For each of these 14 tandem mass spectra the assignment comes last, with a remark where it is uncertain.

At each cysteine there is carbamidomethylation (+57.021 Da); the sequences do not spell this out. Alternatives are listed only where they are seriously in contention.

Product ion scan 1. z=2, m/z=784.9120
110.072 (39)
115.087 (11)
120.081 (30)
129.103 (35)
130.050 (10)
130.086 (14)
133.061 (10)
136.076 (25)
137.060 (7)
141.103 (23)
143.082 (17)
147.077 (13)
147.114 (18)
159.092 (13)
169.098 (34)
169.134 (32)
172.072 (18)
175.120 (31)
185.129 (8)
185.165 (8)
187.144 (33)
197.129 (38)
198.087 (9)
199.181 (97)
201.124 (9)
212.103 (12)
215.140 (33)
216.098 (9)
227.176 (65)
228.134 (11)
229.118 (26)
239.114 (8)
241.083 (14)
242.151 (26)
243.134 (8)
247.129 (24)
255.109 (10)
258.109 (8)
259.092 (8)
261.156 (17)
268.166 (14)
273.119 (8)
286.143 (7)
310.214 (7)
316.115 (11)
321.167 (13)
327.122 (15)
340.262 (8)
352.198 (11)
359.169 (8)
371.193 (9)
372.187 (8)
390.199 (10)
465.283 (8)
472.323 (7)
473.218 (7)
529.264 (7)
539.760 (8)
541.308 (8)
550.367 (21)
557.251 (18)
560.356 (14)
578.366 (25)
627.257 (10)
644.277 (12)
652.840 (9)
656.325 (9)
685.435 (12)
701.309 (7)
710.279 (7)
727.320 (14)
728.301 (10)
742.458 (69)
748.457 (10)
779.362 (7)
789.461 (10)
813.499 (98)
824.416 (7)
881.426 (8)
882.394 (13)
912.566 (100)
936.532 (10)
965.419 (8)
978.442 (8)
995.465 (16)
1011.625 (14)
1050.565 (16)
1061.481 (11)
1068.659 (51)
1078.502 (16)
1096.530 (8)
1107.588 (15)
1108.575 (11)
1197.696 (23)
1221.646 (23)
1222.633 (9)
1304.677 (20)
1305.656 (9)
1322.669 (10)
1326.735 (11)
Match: not identified

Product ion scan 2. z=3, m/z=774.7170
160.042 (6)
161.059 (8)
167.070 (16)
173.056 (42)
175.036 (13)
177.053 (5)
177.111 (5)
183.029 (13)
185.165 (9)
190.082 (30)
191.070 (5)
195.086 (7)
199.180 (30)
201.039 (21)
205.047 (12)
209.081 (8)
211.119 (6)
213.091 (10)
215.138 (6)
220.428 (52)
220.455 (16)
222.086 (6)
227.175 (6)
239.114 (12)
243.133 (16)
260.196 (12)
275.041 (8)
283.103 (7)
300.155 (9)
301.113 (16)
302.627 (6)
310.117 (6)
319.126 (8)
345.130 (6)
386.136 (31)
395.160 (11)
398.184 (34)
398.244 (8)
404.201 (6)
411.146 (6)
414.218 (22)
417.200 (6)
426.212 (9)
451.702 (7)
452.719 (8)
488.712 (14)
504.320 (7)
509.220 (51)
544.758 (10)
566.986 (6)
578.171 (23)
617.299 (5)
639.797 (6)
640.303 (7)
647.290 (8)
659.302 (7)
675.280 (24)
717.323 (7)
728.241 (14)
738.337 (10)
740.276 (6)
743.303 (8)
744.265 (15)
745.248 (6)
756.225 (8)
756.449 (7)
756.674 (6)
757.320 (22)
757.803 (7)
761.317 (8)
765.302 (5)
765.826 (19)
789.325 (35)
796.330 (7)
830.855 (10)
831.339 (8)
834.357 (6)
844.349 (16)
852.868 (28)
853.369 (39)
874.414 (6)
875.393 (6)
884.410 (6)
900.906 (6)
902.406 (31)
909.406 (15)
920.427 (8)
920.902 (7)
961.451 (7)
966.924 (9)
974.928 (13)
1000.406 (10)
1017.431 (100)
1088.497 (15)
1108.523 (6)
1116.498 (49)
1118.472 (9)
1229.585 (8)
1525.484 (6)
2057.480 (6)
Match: unassigned

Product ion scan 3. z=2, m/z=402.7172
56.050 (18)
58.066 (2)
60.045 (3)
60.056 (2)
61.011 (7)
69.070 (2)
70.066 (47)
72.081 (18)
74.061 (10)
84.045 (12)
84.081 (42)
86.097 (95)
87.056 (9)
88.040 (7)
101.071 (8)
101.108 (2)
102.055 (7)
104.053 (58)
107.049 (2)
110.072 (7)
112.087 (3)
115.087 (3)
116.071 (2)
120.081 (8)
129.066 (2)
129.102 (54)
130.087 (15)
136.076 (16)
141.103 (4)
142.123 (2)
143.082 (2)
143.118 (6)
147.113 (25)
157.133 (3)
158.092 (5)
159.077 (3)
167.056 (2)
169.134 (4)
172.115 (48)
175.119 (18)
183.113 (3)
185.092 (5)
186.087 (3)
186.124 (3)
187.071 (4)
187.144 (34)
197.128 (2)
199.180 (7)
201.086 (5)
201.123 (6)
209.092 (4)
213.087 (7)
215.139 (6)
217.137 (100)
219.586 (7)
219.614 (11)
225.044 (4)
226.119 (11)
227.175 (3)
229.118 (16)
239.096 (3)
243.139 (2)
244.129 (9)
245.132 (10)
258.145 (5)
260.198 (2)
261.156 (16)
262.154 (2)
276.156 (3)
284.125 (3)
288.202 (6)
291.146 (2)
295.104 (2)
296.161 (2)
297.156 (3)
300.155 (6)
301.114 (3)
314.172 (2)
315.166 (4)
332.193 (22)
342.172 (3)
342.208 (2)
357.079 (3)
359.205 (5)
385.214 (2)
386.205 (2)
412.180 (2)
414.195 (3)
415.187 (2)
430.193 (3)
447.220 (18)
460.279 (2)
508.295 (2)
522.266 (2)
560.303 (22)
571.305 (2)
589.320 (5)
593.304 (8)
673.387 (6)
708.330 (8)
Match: MIIDANK 0.98
Mass error: -1.6 ppm
Bond coverage: 6 of 6
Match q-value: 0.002
Residues whose order the peaks leave open: none
Assigned peaks: 147.113 y1 | 261.156 y2 | 332.193 y3 | 447.220 y4 | 560.303 y5 | 673.387 y6 | 245.132 b2 | 129.102 y1-H2O | 130.087 y1-NH3 | 244.129 y2-NH3 | 315.166 y3-NH3 | 430.193 y4-NH3 | 217.137 a2 | 300.155 int IDA | 301.114 int DAN | 414.195 int IDAN | 84.081 K-NH3 immonium | 86.097 L/I immonium | 87.056 N immonium | 88.040 D immonium | 101.108 K immonium | 104.053 M immonium

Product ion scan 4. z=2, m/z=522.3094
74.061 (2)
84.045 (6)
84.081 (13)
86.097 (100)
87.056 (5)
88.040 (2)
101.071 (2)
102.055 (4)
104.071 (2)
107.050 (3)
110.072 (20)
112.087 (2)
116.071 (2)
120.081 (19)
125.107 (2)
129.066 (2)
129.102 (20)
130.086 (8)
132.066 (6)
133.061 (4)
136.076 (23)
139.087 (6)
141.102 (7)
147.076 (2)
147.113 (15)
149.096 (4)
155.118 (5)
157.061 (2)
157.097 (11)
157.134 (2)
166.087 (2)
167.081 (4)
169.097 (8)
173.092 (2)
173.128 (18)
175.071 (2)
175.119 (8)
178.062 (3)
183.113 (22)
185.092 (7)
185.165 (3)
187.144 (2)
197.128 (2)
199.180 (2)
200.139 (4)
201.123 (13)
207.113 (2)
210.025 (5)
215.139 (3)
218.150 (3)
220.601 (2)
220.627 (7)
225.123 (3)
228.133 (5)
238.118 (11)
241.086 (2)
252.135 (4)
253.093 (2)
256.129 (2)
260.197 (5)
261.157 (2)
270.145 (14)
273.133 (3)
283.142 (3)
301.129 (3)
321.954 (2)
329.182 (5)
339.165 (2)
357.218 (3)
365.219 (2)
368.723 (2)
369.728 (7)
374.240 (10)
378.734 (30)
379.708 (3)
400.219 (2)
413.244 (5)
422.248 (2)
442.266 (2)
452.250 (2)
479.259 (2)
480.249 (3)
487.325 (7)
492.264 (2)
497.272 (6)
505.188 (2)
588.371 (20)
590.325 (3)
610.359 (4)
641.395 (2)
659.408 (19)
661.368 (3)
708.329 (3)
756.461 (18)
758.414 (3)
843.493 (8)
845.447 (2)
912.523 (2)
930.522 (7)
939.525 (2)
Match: ISQLDIINK 0.98
Mass error: +1.9 ppm
Bond coverage: 8 of 8
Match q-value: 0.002
Residues whose order the peaks leave open: none
Assigned peaks: 147.113 y1 | 261.157 y2 | 374.240 y3 | 487.325 y4 | 843.493 y7 | 422.248 y7(2+) | 930.522 y8 | 201.123 b2 | 329.182 b3 | 442.266 b4 | 129.102 y1-H2O | 130.086 y1-NH3 | 413.244 y7-H2O(2+) | 183.113 b2-H2O | 173.128 a2 | 84.045 Q-NH3 immonium | 84.081 K-NH3 immonium | 86.097 L/I immonium | 87.056 N immonium | 88.040 D immonium | 101.071 Q immonium

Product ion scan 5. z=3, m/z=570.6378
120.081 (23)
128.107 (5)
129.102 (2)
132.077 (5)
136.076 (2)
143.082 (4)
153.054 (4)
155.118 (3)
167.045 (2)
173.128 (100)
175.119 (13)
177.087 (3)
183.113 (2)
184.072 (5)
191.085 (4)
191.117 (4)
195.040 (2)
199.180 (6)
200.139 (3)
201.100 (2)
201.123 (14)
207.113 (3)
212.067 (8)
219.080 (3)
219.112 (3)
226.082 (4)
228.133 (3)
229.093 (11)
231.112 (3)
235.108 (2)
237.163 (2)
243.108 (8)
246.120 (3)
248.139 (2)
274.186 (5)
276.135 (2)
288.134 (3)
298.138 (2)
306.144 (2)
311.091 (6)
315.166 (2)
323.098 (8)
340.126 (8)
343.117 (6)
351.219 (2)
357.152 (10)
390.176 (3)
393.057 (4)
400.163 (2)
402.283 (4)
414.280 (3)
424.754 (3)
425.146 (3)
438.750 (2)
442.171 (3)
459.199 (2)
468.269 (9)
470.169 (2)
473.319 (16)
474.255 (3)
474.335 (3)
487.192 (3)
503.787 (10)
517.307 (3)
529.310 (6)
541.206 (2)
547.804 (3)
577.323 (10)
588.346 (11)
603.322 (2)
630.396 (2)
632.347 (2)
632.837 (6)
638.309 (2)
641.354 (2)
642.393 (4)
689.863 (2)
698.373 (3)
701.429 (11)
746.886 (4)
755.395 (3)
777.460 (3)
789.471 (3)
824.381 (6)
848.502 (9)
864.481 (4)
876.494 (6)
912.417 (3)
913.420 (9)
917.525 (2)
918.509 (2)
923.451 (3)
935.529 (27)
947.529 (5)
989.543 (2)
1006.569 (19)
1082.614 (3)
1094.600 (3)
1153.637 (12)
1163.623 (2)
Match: unknown

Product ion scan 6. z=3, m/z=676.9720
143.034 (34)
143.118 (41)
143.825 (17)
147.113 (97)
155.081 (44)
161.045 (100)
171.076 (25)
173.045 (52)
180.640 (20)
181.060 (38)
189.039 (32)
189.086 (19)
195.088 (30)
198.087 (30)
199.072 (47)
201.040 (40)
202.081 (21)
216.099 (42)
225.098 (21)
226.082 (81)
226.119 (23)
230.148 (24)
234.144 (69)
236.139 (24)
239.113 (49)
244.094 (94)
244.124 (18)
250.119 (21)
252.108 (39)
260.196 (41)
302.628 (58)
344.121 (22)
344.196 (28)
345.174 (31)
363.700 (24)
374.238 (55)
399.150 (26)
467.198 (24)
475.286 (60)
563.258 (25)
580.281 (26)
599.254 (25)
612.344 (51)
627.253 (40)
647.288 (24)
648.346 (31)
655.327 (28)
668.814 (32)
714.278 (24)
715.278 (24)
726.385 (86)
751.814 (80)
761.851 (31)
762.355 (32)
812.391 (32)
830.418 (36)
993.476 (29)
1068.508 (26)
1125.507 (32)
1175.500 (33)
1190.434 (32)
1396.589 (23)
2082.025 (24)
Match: ENYTHSNDDNINHTNIK 0.99
Mass error: +0.4 ppm
Bond coverage: 8 of 16
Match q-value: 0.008
Residues whose order the peaks leave open: E1-N2, Y3-N10
Assigned peaks: 147.113 y1 | 260.196 y2 | 374.238 y3 | 475.286 y4 | 612.344 y5 | 726.385 y6 | 363.700 y6(2+) | 244.094 b2 | 1190.434 b10 | 226.082 b2-H2O | 627.253 b5-H2O | 714.278 b6-H2O | 216.099 a2 | 467.198 int NHTN

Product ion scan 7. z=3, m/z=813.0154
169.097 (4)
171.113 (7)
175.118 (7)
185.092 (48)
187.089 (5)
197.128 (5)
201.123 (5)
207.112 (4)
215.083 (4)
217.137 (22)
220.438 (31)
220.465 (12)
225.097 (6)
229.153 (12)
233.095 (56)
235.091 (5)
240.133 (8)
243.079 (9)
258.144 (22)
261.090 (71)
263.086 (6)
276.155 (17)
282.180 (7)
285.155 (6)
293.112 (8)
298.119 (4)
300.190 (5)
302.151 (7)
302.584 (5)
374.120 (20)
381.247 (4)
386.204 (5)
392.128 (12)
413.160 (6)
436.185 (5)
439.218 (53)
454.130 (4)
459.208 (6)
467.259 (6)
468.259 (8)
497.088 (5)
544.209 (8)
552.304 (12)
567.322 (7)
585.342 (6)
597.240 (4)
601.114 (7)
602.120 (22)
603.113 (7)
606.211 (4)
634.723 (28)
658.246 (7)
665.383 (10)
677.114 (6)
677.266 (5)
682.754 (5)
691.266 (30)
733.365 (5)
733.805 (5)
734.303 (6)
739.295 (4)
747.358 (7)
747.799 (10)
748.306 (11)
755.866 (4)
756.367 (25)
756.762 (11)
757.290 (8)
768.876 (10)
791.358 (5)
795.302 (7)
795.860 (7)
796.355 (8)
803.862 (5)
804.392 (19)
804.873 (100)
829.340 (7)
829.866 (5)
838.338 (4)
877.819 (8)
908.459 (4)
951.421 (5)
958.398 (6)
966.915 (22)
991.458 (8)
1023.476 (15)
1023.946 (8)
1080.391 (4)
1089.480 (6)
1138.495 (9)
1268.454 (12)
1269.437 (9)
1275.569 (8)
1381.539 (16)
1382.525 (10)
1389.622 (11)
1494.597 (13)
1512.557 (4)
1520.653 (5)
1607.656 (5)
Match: EMMIGMSHMNHDDQDLIYEK 0.99
Mass error: +1.0 ppm
Bond coverage: 11 of 19
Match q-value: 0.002
Residues whose order the peaks leave open: E1-M2, G5-H8, H11-D13, Q14-D15, E19-K20
Assigned peaks: 276.155 y2 | 439.218 y3 | 552.304 y4 | 665.383 y5 | 908.459 y7 | 1275.569 y10 | 1389.622 y11 | 1520.653 y12 | 966.915 y16(2+) | 1023.476 y17(2+) | 261.090 b2 | 392.128 b3 | 258.144 y2-H2O | 958.398 y16-NH3(2+) | 243.079 b2-H2O | 374.120 b3-H2O | 1512.557 b13-NH3 | 756.762 b13-NH3(2+) | 877.819 b15-H2O(2+) | 233.095 a2 | 302.151 int MIG | 413.160 int GMSH

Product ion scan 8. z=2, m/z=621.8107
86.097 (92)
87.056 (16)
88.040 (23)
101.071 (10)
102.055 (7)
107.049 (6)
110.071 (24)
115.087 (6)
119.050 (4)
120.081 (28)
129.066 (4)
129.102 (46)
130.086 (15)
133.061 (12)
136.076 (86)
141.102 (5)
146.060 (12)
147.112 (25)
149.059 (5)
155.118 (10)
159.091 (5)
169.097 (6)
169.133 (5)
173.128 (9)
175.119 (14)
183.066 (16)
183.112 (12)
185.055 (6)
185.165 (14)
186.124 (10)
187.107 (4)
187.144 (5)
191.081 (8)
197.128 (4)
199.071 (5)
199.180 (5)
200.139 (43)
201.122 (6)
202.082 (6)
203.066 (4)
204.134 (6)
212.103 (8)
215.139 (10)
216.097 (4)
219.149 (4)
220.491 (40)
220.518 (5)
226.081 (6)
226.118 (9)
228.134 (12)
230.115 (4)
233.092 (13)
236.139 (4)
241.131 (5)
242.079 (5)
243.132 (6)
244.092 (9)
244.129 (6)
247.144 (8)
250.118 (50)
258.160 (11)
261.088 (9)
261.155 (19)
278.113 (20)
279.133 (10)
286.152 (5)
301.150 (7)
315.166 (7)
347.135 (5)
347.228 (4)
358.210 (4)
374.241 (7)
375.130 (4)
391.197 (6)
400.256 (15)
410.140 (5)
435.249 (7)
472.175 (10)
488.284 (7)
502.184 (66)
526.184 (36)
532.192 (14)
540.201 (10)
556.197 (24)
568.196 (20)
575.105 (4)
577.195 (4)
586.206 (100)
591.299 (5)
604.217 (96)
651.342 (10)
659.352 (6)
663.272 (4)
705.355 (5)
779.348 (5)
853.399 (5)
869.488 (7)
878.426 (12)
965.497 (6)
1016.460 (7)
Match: NYSNLYNINK 0.85; or another sequence or form 0.15
Mass error: +2.2 ppm
Bond coverage: 6 of 9
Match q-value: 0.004
Residues whose order the peaks leave open: N1-Y2, S3-L5
Assigned peaks: 147.112 y1 | 261.155 y2 | 374.241 y3 | 488.284 y4 | 651.342 y5 | 965.497 y8 | 278.113 b2 | 129.102 y1-H2O | 130.086 y1-NH3 | 244.129 y2-NH3 | 261.088 b2-NH3 | 347.135 b3-H2O | 87.056 a1 | 250.118 a2 | 315.166 int SNL | 391.197 int NLY | 86.097 L/I immonium | 136.076 Y immonium

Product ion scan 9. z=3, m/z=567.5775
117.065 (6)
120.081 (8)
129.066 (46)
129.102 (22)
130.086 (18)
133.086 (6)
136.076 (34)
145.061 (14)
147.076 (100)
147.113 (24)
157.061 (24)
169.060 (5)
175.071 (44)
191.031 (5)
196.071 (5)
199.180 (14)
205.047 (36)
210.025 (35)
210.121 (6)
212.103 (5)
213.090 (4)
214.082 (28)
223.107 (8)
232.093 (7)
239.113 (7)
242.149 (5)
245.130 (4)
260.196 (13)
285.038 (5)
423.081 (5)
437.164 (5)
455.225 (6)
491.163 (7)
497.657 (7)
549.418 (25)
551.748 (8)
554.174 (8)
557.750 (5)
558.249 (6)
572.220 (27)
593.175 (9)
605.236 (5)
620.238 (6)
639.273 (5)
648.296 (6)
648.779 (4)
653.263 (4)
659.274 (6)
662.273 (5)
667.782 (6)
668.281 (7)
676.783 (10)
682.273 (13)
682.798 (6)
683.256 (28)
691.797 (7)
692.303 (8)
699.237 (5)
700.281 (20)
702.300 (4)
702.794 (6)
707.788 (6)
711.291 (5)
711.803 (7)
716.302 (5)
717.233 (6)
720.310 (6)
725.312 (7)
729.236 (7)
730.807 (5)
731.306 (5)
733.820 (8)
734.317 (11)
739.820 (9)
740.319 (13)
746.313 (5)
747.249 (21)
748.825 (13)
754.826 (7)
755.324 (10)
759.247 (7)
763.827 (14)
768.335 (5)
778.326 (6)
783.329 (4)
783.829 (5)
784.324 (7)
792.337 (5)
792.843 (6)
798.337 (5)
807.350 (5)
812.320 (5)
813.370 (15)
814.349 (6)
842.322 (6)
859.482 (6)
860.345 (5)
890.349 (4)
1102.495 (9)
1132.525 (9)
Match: no reliable match

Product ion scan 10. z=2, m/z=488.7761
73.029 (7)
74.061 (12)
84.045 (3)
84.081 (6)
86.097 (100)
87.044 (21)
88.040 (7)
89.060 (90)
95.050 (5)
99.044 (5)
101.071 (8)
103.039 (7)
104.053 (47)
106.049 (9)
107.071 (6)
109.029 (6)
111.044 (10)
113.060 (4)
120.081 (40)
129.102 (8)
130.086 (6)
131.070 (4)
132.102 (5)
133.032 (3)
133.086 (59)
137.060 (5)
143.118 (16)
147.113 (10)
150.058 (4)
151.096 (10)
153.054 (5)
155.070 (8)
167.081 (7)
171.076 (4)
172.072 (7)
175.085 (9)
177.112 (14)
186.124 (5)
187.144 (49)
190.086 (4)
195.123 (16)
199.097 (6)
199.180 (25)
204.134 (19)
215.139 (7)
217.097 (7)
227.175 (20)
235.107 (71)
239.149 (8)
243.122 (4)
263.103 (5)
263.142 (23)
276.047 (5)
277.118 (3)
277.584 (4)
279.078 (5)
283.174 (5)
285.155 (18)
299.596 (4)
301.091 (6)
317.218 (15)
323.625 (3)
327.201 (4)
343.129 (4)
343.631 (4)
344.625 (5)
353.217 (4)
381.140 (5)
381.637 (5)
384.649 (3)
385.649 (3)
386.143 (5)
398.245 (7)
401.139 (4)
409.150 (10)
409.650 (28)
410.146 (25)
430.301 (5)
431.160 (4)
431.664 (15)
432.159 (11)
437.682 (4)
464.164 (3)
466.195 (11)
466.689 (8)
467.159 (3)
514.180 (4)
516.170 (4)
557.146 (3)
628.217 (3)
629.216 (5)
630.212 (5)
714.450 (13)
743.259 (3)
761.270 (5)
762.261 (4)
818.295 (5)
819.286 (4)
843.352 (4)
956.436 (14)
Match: DFGNLLLGK 0.80; or another sequence or form 0.20
Assigned peaks: 147.113 y1 | 204.134 y2 | 317.218 y3 | 430.301 y4 | 714.450 y7 | 263.103 b2 | 129.102 y1-H2O | 130.086 y1-NH3 | 186.124 y2-H2O | 88.040 a1 | 235.107 a2 | 285.155 int GNL | 84.081 K-NH3 immonium | 86.097 L/I immonium | 120.081 F immonium

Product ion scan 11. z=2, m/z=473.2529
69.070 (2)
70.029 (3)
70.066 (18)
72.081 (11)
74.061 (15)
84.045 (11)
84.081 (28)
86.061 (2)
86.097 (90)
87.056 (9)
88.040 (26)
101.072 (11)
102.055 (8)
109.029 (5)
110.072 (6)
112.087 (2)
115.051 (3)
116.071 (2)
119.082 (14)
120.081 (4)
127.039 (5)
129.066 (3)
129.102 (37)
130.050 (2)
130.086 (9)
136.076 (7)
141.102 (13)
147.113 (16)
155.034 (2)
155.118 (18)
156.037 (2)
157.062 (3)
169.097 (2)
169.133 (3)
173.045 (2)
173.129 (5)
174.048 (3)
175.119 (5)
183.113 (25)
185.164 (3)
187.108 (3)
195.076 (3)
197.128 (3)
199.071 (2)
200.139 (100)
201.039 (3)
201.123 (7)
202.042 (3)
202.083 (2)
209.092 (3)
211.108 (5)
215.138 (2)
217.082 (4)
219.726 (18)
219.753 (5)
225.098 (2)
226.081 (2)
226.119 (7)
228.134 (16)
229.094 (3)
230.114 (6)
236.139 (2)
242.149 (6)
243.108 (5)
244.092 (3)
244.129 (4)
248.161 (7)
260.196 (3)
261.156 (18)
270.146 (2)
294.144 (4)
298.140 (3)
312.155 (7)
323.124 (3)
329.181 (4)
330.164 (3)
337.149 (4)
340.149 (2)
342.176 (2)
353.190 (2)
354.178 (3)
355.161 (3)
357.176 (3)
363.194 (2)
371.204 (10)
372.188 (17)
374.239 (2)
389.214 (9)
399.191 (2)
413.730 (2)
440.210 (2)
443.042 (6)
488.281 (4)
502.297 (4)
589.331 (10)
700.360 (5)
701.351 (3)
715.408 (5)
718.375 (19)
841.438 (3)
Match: NIESIQNK 0.95
Mass error: -1.5 ppm
Bond coverage: 6 of 7
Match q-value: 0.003
Residues whose order the peaks leave open: N1-I2
Assigned peaks: 147.113 y1 | 261.156 y2 | 389.214 y3 | 502.297 y4 | 589.331 y5 | 718.375 y6 | 228.134 b2 | 357.176 b3 | 129.102 y1-H2O | 130.086 y1-NH3 | 244.129 y2-NH3 | 371.204 y3-H2O | 372.188 y3-NH3 | 700.360 y6-H2O | 701.351 y6-NH3 | 211.108 b2-NH3 | 340.149 b3-NH3 | 87.056 a1 | 200.139 a2 | 329.181 a3 | 173.129 int SI-CO | 183.113 int SI-H2O | 199.071 int ES-H2O | 201.123 int SI | 217.082 int ES | 242.149 int IQ | 243.108 int QN | 312.155 int IES-H2O | 330.164 int IES | 84.045 E-H2O immonium | 84.081 K-NH3 immonium | 86.097 L/I immonium | 101.072 Q immonium | 102.055 E immonium

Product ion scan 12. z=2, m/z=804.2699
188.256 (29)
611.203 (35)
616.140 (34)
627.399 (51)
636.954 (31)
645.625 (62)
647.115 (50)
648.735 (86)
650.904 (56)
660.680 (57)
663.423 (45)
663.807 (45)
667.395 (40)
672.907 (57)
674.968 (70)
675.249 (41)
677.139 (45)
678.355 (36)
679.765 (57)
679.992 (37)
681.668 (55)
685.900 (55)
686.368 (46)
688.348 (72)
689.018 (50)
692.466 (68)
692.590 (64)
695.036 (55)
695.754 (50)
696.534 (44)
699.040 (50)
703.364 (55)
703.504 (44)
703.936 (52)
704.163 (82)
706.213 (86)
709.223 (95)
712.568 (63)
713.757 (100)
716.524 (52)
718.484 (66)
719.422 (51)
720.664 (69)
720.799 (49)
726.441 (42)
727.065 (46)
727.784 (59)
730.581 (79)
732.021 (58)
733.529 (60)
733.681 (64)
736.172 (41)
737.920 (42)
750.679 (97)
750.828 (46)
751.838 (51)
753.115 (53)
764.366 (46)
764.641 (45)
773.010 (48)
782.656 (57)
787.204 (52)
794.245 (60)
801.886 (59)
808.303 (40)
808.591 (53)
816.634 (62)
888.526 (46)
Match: unknown

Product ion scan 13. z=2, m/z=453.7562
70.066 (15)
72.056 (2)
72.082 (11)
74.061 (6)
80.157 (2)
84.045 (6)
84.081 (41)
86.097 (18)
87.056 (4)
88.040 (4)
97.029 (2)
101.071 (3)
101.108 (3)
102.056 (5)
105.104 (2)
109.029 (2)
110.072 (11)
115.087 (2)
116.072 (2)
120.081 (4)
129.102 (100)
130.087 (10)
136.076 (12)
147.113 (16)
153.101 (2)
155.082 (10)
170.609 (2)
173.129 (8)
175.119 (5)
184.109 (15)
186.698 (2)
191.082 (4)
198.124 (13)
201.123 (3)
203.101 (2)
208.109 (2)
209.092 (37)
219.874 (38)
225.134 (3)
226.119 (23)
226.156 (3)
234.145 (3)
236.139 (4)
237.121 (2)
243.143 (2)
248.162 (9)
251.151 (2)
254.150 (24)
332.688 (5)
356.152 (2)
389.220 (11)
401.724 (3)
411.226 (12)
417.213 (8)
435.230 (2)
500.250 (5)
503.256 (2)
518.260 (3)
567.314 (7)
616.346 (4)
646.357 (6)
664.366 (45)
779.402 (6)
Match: no reliable match

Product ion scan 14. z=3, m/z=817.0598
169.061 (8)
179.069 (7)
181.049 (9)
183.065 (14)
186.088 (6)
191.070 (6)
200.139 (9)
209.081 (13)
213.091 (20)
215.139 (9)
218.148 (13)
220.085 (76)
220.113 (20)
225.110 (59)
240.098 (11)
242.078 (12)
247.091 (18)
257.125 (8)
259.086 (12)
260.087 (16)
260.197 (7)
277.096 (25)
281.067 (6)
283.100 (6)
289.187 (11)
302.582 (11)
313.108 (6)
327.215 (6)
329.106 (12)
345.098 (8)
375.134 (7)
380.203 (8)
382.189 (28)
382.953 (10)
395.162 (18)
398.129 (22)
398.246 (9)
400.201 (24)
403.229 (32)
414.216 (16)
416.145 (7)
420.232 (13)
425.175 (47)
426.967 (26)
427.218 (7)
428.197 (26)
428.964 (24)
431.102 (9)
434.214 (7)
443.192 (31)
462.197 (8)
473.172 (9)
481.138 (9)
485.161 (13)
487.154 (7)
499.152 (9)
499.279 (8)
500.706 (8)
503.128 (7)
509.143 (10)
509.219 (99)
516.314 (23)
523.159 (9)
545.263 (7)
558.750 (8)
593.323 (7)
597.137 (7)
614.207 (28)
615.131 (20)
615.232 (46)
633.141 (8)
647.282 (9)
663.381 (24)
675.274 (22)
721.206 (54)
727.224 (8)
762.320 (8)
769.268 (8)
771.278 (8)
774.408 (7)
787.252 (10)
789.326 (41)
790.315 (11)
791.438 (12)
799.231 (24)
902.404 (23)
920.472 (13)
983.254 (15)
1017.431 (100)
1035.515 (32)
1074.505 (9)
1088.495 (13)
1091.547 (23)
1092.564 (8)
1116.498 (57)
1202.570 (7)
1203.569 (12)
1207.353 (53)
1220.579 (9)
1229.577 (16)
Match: none found

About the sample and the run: Species: Plasmodium falciparum 3D7. Experimental condition: genotype: episomal PfRbx1-myc expression; treatment: Myc-Trap immunoprecipitation; extract: anti-Myc immunoprecipitate eluate. The protease used was trypsin. Instrument: Q Exactive HF (fragmentation by HCD).